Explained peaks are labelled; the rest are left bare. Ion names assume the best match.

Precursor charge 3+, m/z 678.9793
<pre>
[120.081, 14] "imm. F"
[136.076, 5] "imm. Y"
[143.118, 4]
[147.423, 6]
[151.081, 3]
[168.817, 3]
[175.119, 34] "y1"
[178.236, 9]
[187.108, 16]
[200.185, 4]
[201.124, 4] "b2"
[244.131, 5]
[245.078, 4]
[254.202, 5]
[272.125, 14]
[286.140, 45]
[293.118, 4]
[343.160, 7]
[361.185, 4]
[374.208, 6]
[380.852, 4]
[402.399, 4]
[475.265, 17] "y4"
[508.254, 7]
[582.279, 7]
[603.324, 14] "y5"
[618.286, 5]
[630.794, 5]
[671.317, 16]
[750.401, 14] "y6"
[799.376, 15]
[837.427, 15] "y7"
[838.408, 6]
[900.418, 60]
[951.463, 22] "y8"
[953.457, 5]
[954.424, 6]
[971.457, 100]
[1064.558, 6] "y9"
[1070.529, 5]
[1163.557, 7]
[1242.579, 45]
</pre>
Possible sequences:
1. LSDEYMMTLNSFQATQR, 99%
Modified residues: none | Chemical formula: C86H135N23O30S2 | Monoisotopic mass: 2033.9187 Da | Mass error: -1.3 ppm | Explained intensity: 25% | Backbone bonds with an ion: 8 of 16 | Stretches of unproven order: L1-S2, D3-T8, A14-Q16

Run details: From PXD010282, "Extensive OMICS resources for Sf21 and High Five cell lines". Species in the dataset: Spodoptera frugiperda and Trichoplusia ni. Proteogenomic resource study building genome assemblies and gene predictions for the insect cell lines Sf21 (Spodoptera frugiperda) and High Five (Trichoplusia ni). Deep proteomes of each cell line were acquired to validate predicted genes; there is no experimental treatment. Sample conditions: strain: High Five; material: cells; extract: tryptic peptides, high pH reversed-phase prefractionated; method: MaxQuant Andromeda peak list, HCD FTMS. Proteins were digested with trypsin. Peaks come from MaxQuant's processed lists, in which most multiply charged fragments are given as 1+.